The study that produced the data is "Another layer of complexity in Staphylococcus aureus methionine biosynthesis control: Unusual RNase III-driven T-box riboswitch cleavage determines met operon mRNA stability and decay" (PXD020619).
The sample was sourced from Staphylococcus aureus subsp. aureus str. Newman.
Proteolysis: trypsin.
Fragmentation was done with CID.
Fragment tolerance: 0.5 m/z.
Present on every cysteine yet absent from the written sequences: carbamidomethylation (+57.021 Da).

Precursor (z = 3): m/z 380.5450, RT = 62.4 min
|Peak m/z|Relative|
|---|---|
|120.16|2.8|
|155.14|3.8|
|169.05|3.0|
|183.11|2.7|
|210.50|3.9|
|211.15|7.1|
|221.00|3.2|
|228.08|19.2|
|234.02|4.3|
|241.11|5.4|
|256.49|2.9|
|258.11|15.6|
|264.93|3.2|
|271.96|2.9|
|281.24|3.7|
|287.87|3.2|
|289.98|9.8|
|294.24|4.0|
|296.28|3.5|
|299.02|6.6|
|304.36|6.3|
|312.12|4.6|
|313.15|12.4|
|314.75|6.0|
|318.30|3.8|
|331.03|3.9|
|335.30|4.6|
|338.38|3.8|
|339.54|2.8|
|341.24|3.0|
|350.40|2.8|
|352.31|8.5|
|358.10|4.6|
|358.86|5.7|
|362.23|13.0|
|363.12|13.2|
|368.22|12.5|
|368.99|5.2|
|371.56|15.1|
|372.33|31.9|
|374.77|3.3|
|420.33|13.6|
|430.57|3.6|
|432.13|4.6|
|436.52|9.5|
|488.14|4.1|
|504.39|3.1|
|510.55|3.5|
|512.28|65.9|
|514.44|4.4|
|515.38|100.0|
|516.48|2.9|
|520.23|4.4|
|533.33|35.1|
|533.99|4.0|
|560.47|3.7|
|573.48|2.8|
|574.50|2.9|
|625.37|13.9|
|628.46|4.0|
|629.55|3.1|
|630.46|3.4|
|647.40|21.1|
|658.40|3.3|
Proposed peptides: {"YHLTIEDLK(+8)": "80%"}
Neutral mass: 1138.613 Da
Peak identities: 155.14 (y1), 258.11 (b4 2+), 313.15 (y5 2+), 420.33 (y7 2+), 436.52 (b7 2+), 512.28 (y4), 515.38 (b4), 516.48 (b4 13C), 625.37 (y5), 628.46 (b5)